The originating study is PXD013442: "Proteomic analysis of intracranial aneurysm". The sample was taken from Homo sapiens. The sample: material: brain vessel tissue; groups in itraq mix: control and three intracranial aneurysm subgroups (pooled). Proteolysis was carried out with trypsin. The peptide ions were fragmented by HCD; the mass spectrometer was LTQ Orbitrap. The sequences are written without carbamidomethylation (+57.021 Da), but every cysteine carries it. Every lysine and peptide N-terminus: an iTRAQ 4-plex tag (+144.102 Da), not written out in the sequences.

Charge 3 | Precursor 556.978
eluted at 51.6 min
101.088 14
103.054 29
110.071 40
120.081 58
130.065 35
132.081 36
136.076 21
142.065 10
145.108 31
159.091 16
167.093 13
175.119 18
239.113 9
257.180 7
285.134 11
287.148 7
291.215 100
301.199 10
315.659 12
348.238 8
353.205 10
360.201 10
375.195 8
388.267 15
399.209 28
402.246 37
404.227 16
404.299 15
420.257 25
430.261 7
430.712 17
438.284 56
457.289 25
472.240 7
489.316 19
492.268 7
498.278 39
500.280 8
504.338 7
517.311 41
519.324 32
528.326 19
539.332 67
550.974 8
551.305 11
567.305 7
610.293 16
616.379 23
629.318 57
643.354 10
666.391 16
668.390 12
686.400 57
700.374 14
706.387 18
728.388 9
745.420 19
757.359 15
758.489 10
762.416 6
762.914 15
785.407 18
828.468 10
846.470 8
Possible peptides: {"TTGIVETHFTFK": "99%"}
Modifications: only the fixed ones
Order not shown by the fragments: T1-G3
Ion assignments: 110.071 imm H; 120.081 imm F; 145.108 tag ion; 291.215 y1; 404.227 b3; 438.284 y2; 489.316 a4; 492.268 b8^2+; 517.311 b4; 539.332 y3; 550.974 parent-H2O^3+; 551.305 parent-NH3^3+; 616.379 b5; 668.390 y4-H2O; 686.400 y4; 745.420 b6; 846.470 b7